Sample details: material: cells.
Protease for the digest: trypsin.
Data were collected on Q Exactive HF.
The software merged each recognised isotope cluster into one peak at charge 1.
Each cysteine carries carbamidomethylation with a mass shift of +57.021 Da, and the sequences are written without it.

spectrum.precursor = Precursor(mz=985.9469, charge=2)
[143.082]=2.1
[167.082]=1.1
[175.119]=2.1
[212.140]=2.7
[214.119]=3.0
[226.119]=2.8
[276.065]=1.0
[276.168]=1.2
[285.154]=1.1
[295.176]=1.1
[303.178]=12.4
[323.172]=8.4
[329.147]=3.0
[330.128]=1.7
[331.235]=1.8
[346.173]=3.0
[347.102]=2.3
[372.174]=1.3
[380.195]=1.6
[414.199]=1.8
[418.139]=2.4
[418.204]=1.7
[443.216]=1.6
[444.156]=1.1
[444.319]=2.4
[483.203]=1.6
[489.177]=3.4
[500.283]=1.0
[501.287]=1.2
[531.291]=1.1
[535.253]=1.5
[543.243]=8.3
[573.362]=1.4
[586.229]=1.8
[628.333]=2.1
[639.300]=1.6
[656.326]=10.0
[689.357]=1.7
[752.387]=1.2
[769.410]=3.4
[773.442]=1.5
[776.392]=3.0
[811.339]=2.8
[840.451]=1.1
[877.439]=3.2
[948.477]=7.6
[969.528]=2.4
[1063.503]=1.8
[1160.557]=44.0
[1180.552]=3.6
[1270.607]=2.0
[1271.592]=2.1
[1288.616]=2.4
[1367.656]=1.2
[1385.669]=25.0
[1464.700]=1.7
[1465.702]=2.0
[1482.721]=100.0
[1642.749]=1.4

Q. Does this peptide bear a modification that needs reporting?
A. No, none to report.

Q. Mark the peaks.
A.
ion	m/z
b2	143.082
y1	175.119
b3	214.119
internal PQ	226.119
internal DC	276.065
y3	303.178
internal PPQ	323.172
b4	329.147
internal ADC	347.102
internal AADC	418.139
y4	418.204
internal ADCP	444.156
internal CPPQ	483.203
b5	489.177
y5	531.291
internal PPQPD	535.253
b6	586.229
y7	689.357
y8	776.392
b8	811.339
y9	877.439
y10	948.477
y11	1063.503
y12	1160.557
y13-H2O	1270.607
y13-NH3	1271.592
y13	1288.616
y14-H2O	1367.656
y14	1385.669
y15-H2O	1464.700
y15-NH3	1465.702
y15	1482.721
y16	1642.749

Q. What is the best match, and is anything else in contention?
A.
- AAADCPPQPDATSSALDGAR: 0.99

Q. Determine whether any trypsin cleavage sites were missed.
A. It has none.

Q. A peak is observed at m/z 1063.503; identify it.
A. At m/z 1063.503: y11, corresponding to the last 11 residues (DATSSALDGAR), charge 1+.

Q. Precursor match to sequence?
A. The calculated m/z comes out at 985.9473, for an error of -0.4 ppm.

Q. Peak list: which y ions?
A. y1, y3, y4, y5, y7, y8, y9, y10, y11, y12, y13, y14, y15 and y16.